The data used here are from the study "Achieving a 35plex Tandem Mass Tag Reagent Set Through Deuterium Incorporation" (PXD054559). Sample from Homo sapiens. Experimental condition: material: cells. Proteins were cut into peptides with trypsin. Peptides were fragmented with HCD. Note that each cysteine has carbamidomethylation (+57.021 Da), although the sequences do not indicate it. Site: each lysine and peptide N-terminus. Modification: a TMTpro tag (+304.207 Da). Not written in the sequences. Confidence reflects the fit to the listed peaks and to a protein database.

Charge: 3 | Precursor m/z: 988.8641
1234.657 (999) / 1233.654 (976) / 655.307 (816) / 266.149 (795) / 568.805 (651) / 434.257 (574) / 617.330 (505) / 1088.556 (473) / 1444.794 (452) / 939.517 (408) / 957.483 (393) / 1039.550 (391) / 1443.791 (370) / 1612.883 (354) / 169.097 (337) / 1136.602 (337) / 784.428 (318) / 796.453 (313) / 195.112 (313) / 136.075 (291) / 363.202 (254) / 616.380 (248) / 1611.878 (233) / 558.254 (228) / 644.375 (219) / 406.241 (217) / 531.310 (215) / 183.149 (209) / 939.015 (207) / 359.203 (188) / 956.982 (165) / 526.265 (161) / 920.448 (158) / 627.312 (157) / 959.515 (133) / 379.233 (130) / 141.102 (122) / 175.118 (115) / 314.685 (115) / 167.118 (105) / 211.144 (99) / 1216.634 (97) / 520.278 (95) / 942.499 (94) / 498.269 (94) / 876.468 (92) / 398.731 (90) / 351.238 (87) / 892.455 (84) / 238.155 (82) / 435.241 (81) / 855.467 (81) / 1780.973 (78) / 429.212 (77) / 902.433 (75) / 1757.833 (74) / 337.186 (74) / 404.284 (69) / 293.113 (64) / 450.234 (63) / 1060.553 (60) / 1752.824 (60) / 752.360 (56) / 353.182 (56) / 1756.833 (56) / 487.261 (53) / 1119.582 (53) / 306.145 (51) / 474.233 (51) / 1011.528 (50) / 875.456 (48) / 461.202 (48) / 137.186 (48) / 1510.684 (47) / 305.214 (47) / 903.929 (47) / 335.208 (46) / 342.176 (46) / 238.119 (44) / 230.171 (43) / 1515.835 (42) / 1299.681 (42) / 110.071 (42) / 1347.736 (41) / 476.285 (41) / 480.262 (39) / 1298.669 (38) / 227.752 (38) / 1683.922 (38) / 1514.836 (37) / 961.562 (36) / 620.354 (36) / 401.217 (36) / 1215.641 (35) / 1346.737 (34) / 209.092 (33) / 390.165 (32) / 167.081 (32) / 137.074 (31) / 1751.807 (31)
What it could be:
1. EPPPAYEPPAPAPLPPPSAPSLQPSR [0.99]
Modified residues: only the fixed ones
Calculated mass: 2963.5717 Da
Precursor mass error: -0.4 ppm
Matched intensity: 78%
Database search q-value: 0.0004
Protein: Secretory carrier-associated membrane protein 3 (SCAMP3, O14828)
Protein positions: 48-73
Taxon: Homo sapiens
Assignments:
136.08,Y immonium
141.10,PA-CO internal
167.12,PP-CO internal
169.10,PA internal
175.12,y1
183.15,PL-CO internal
195.11,PP internal
211.14,PL internal
266.15,PPA internal
293.11,YE internal
305.21,tag ion
337.19,PAPA internal
342.18,y3-NH3
353.18,PPSA internal
359.20,y3
363.20,PPPA internal
379.23,PAPL internal
390.17,YEP internal
429.21,PPAY internal
434.26,b1
450.23,PPPSA internal
461.20,PAYE internal
476.29,PAPLP internal
487.26,y4
520.28,y10^2+
526.27,PPPAY internal
531.31,b2
558.25,PPAYE internal
568.81,y11^2+
617.33,y12^2+
655.31,PPPAYE internal
784.43,y7
796.45,b5
855.47,y8
939.02,y19^2+
939.52,y19^2+ M+1
942.50,y9
959.52,b6
1039.55,y10
1060.55,a7
1088.56,b7
1119.58,y11-NH3
1136.60,y11
1215.64,y12-H2O
1216.63,y12-NH3
1233.65,y12
1234.66,y12 M+1
1346.74,y13
1347.74,y13 M+1
1443.79,y14
1444.79,y14 M+1
1514.84,y15
1515.84,y15 M+1
1611.88,y16
1612.88,y16 M+1